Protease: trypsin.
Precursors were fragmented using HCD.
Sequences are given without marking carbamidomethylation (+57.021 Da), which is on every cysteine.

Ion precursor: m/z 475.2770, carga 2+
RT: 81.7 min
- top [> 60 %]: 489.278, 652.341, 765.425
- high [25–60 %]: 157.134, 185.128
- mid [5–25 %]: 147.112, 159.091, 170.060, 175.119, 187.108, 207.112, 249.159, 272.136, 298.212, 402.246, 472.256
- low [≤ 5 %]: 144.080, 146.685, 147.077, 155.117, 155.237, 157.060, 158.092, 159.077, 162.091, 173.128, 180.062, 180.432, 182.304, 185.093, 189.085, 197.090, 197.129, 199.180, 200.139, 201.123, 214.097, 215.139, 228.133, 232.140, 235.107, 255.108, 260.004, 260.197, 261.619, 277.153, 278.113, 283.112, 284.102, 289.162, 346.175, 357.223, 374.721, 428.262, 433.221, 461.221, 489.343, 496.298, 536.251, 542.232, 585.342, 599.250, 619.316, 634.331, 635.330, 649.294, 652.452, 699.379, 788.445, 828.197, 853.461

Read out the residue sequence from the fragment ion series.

The 2+ precursor ion, m/z 475.2770, has neutral mass 948.539 Da.

y series, read from the C-terminus, beginning at water plus a proton (19.018):
y1 175.119: +156.101 = R
y2 289.162: +114.043 = N
y3 402.246: +113.084 = L/I
y4 489.278: +87.032 = S
y5 652.341: +163.063 = Y
y6 765.425: +113.084 = L/I
From: last y ion; to: whole peptide (MH+); difference: 184.12 = a gap consistent with A + L/I

Starting from a proton (1.007), the b series reads from the N-terminus:
b2 185.128: +184.121 = a gap consistent with A + L/I
b3 298.212: +113.084 = L/I

So far the sequence reads [gap 184.121]LYSLNR, with masses in place of the unread parts. L is written for L/I.

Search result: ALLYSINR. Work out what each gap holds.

- AL: calculated 184.121, observed 184.121
Its calculated mass is 948.539 Da, and the precursor gives 948.539.

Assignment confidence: secure
Marked peaks: y5 at 652.34; y6 at 765.43; y4 at 489.28; a2 at 157.13; b2 at 185.13; y1 at 175.12; int LY-CO at 249.16; y2-NH3 at 272.14; y4-NH3 at 472.26; y3 at 402.25; b3 at 298.21; y2 at 289.16; int SI-CO at 173.13; int IN-CO at 200.14; int LY at 277.15; y1-NH3 at 158.09; int SI at 201.12; y5-H2O at 634.33; int IN at 228.13